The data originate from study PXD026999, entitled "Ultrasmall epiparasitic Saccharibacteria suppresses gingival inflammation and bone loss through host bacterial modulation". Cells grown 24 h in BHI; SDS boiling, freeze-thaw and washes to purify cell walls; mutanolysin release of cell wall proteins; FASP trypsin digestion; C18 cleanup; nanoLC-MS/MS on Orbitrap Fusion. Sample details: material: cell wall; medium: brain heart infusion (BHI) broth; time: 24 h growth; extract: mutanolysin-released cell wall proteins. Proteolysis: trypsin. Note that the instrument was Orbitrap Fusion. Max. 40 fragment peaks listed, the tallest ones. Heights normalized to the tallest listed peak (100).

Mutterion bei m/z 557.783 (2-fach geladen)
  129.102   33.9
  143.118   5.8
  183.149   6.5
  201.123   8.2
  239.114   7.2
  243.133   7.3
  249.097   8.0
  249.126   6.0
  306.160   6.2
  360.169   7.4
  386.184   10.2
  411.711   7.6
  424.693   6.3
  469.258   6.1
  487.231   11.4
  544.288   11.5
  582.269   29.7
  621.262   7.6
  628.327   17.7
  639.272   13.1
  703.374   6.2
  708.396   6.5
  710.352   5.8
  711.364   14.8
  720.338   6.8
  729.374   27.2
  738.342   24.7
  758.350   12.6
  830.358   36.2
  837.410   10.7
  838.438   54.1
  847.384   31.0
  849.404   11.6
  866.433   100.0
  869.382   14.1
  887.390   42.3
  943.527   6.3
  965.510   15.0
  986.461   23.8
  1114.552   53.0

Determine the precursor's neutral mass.
1113.551 Da = 2 × (m/z − 1.00728).

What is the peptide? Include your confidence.
1. KVEGVDTHVM (99%)

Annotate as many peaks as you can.
y2 at 249.126; y3 at 386.184; y4 at 487.231; y7 at 758.350; y8 at 887.390; y9 at 986.461; b6 at 628.327; b7 at 729.374; b8 at 866.433; b9 at 965.510; y8-H2O at 869.382; b7-H2O at 711.364; b8-NH3 at 849.404; a8 at 838.438; parent at 1114.552; internal TH at 239.114